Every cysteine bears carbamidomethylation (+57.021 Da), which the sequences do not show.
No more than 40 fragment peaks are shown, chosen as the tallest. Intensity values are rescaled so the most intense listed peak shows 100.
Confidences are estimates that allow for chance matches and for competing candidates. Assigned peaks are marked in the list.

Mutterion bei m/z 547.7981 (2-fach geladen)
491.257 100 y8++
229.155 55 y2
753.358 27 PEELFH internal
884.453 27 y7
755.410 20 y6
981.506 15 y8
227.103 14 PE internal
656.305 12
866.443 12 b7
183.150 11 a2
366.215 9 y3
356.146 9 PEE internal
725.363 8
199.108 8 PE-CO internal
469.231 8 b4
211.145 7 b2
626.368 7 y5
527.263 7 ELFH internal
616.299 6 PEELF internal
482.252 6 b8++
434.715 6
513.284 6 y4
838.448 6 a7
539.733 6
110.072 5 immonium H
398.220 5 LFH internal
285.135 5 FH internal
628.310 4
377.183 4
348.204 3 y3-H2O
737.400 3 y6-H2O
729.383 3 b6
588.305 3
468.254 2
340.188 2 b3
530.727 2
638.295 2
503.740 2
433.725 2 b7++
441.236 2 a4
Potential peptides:
* LPEELFHPL (confident)
PTMs: none | Chemical formula: C53H79N11O14 | Theoretical neutral mass: 1093.5808 Da | Mass error: +0.8 ppm | Source protein: Carboxypeptidase N subunit 2 (CPN2, P22792) | Residues: 184-192

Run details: This one is from Homo sapiens. The digesting enzyme was chymotrypsin. Peptides were fragmented with HCD.